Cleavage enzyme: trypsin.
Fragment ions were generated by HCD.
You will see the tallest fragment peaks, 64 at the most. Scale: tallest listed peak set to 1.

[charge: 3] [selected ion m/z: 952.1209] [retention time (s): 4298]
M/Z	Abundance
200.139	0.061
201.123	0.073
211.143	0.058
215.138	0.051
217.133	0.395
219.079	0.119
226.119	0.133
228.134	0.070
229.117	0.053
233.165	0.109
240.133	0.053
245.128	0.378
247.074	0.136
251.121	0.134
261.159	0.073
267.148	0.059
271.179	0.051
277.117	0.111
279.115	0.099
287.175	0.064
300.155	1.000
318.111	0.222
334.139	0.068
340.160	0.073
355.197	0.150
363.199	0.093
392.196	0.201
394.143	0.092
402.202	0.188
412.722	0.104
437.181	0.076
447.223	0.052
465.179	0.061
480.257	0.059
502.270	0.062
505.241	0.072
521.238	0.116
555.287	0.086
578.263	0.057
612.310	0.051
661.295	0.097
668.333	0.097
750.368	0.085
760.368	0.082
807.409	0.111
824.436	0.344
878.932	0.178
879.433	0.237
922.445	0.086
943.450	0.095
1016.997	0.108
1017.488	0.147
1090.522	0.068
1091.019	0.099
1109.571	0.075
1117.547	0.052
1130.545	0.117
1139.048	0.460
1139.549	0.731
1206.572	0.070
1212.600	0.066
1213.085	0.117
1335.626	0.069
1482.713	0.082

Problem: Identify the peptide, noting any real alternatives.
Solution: IADMFPFFEGTVFENGIDAAYRSTR - firm, 99%

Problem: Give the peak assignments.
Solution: b3 = 300.155 | int. ADM = 318.111 | int. FEG = 334.139 | y3 = 363.199 | int. FPF = 392.196 | int. DMF = 394.143 | y7++ = 412.722 | int. ADMF = 465.179 | y4-NH3 = 502.270 | int. PFFE = 521.238 | y10++ = 555.287 | b5 = 578.263 | y11++ = 612.310 | y13++ = 750.368 | y7-NH3 = 807.409 | y7 = 824.436 | y16++ = 878.932 | y16++ M+1 = 879.433 | y8-NH3 = 922.445 | y17++ = 943.450 | y18++ = 1016.997 | y19++ = 1090.522 | y19++ M+1 = 1091.019 | y10 = 1109.571 | y20-NH3++ = 1130.545 | y20++ = 1139.048 | y20++ M+1 = 1139.549 | y23++ = 1335.626

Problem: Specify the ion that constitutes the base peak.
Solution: It is b3 at m/z 300.155: the first 3 residues (IAD), charge 1+.

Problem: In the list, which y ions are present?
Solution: y3, y7, y10, y11, y13, y16, y17, y18, y19, y20 and y23.

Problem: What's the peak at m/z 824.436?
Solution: At m/z 824.436: y7, corresponding to the last 7 residues (AAYRSTR), charge 1+.